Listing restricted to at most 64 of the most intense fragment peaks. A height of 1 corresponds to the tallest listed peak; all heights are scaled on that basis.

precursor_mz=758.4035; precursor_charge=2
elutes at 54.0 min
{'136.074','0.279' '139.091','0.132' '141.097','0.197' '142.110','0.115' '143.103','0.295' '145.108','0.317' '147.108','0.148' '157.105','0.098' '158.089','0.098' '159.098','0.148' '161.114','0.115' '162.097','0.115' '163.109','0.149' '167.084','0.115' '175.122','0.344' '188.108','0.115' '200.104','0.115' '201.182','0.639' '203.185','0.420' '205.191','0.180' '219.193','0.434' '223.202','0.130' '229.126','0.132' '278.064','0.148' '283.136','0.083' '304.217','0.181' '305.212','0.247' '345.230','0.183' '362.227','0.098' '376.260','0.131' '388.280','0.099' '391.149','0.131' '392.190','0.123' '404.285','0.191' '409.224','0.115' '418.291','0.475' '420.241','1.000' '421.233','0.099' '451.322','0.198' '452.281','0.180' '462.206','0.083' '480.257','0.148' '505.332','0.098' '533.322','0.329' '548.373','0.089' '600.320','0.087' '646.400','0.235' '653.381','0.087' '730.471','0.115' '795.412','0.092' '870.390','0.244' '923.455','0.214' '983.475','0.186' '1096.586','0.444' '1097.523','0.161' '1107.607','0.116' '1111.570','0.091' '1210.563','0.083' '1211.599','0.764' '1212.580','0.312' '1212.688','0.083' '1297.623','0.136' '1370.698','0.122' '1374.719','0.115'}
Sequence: [iTRAQ8plex]-DIIC[Methylthio]QIAYAR
Estimated probability: 0.99
Could also be: none
Mods: an iTRAQ 8-plex tag on the N-terminus and methylthio (MMTS) blocking on C4
Mass error: +2.1 ppm
Bonds covered: 8 of 9
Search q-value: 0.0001
Source protein: Large ribosomal subunit protein uL18 (RPL5, P46777)
Position in protein: 59-68
Taxon: Homo sapiens
Precursor neutral mass: 1514.792 Da
Marked peaks: 136.074 is imm(Y) | 175.122 is y1 | 229.126 is y2-NH3 | 305.212 is cleaved tag | 391.149 is internal IC[Methylthio]Q | 392.190 is y3-NH3 | 409.224 is y3 | 420.241 is b1 | 480.257 is y4 | 505.332 is a2 | 533.322 is b2 | 646.400 is b3 | 795.412 is b4 | 870.390 is y7 | 923.455 is b5 | 983.475 is y8 | 1096.586 is y9

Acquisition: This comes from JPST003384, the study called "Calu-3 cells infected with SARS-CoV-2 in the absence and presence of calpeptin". organism=Homo sapiens. Cleaved with trypsin. Which instrument? TripleTOF 5600.